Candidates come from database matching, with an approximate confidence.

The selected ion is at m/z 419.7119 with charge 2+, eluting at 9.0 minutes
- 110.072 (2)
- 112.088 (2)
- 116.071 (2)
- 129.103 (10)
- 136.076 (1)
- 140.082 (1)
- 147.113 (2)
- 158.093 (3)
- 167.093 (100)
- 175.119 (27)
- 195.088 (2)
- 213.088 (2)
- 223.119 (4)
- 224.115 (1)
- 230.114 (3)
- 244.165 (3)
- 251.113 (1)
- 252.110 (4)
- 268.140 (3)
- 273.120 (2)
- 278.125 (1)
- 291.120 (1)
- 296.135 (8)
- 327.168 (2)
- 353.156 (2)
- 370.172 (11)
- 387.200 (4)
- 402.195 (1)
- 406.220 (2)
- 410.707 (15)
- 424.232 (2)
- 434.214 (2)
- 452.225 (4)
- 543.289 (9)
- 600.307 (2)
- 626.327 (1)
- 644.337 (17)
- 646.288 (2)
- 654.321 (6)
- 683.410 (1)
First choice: H[Carbamidomethyl]TGVPDR (confidence 0.55); else [Carbamidomethyl]-HTGVPDR (confidence 0.35)
The fragments leave the site open.
Observed mass: 837.409 Da
Peak assignments for the first candidate: [(167.09, "a1"), (175.12, "y1"), (644.34, "y6"), (410.71, "precursor-18^2+"), (370.17, "y3-17"), (543.29, "y5"), (296.14, "b2"), (387.20, "y3"), (452.23, "b4"), (158.09, "y1-17"), (268.14, "a2"), (213.09, "internal PD"), (110.07, "immonium H"), (434.21, "b4-18"), (112.09, "immonium R-17"), (353.16, "b3"), (646.29, "b6-18"), (424.23, "a4"), (273.12, "y2-17"), (278.13, "b2-18"), (626.33, "y6-18")]

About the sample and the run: The proteins underwent trypsin digestion. Mass spectrometer Q Exactive HF, fragmentation HCD.